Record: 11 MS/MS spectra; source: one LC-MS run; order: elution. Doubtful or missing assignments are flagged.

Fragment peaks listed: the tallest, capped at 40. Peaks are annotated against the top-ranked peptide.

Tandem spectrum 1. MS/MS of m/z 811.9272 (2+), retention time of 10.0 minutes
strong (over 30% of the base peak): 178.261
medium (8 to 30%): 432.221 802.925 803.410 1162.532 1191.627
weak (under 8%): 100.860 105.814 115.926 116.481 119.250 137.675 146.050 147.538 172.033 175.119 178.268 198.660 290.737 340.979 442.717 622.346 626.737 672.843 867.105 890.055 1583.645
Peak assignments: no ion series assigned
Sequence: no reliable match

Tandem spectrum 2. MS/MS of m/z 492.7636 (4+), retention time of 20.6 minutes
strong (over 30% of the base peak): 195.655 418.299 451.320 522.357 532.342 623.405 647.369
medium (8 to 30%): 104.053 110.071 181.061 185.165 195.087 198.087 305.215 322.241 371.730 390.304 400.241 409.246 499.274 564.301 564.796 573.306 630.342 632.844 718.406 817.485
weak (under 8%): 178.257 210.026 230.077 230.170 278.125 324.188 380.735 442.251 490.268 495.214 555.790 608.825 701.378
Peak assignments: imm M (104.053) | internal GDG (230.077) | whole tag (305.215) | a(1) (390.304) | b(1) (418.299) | b(4) (647.369) | b(5) (718.406) | b(6) (817.485)
Sequence: (+304.21)-LGDGAVDSAPYRGMVR
Estimated confidence: speculative

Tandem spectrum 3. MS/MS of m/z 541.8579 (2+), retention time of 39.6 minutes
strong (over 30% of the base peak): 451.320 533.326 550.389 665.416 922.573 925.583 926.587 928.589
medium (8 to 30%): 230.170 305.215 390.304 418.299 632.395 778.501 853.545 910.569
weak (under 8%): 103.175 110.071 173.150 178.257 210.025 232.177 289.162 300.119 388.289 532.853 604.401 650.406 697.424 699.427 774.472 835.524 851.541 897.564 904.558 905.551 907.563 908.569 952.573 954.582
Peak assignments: no ion series assigned
Sequence: no confident match

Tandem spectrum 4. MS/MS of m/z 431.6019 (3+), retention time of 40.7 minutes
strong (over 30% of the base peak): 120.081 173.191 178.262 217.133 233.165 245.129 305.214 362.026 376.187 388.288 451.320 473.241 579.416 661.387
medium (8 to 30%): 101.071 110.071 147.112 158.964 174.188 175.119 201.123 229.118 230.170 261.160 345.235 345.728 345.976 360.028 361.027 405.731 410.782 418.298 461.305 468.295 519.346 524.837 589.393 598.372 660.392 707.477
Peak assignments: no ion series assigned
Sequence: not identified

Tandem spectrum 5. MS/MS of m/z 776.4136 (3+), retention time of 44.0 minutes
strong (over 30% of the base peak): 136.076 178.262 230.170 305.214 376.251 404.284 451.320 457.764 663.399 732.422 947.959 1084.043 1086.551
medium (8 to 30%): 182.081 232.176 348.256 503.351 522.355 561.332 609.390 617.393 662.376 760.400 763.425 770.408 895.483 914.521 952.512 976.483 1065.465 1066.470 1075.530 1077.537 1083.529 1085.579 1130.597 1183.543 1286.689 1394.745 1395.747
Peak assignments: no ion series assigned
Sequence: unidentified
A peptide near this m/z would explain some peaks: (+304.21)-AGQTTYNGVTDC(+57.02)FRK(+304.21) (3+, m/z 776.08): y(1) (451.320) | b(3) (561.332) | b(4) (662.376) | b(5) (763.425) | y(4) (914.521) | y(6) (1130.597) | y(8) (1286.689)

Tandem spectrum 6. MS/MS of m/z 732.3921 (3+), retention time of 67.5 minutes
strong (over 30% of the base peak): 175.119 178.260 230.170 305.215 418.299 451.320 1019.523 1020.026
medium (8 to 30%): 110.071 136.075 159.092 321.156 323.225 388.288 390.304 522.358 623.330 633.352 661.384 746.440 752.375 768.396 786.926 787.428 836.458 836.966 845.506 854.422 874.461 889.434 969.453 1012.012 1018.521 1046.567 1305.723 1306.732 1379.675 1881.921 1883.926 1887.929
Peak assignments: no ion series assigned
Sequence: no peptide assigned

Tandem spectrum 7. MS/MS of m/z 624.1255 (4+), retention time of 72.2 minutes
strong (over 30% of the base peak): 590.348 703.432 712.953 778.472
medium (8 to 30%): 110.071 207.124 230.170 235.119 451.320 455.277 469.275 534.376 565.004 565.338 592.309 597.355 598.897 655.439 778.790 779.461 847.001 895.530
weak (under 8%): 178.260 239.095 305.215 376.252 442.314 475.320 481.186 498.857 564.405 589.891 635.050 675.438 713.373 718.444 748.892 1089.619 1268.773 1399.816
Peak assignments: imm H (110.071) | internal PH-CO (207.124) | internal PH (235.119) | whole tag (305.215) | b(1) (376.252) | y(2)++ (442.314) | y(1) (451.320) | b(6)++ (469.275) | b(2) (475.320) | internal PHMD (481.186) | y(3)++ (498.857) | y(4)++ (534.376) | y(9)+++ (565.004) | y(9)+++ M+1 (565.338) | y(5)-H2O++ (589.891) | b(3) (590.348) | b(8)++ (592.309) | y(10)+++ (597.355) | y(5)++ (598.897) | y(11)+++ (635.050) | y(6)++ (655.439) | a(4) (675.438) | b(4) (703.432) | y(7)++ (712.953) | b(10)++ (713.373) | b(11)++ (748.892) | y(8)++ (778.472) | y(9)++ (847.001) | y(10)++ (895.530)
Sequence: (+304.21)-AVDIPHMDIEALK(+304.21)K(+304.21) at M+1
Estimated confidence: good
Formula: C94[13C]21H193N21[15N]6O30S | Calculated mass: 2491.4654 Da | Backbone bonds with an ion: 13 of 13 | Stretches of unproven order: none

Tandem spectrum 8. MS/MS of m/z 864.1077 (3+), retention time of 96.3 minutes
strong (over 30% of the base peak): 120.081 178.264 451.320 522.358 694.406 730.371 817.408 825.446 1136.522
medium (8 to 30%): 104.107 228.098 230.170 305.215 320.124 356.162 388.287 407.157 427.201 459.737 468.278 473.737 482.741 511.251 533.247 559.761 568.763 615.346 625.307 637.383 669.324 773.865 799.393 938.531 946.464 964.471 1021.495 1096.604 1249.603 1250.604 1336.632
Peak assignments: no ion series assigned
Sequence: none found
A peptide near this m/z would explain some peaks: (+304.21)-YFDSFGDLSSASAIMGNAK(+304.21) (3+, m/z 863.78): y(1) (451.320) | y(2) (522.358) | b(2) (615.346) | b(3) (730.371) | b(4) (817.408) | b(5) (964.471) | b(6) (1021.495) | b(7) (1136.522) | b(8) (1249.603) | b(9) (1336.632)

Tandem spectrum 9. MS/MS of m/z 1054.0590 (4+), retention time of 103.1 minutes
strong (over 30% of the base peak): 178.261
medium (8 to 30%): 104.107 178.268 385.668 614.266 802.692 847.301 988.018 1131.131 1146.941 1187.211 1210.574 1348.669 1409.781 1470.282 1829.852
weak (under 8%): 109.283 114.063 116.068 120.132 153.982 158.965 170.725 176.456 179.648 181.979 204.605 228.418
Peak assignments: no ion series assigned
Sequence: no reliable match

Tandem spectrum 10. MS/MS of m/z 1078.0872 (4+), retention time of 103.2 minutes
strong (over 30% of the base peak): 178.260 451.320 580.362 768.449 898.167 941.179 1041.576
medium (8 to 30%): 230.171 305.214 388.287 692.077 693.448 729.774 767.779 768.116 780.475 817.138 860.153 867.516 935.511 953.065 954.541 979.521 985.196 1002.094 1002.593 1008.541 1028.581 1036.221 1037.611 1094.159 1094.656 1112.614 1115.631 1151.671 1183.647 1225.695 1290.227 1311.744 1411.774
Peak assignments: no ion series assigned
Sequence: unassigned

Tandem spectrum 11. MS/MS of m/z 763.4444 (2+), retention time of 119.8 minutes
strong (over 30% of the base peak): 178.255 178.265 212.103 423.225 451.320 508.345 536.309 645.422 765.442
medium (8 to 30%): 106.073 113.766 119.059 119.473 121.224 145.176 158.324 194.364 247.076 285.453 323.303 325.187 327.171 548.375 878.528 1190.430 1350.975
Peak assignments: no ion series assigned
Sequence: unidentified

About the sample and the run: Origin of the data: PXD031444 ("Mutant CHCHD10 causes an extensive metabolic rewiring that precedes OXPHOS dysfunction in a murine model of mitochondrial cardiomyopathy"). The sample under study is from Mus musculus. Sample conditions: material: heart. The peptides come from proteins digested with trypsin. Instrument: Orbitrap Fusion Lumos, HCD.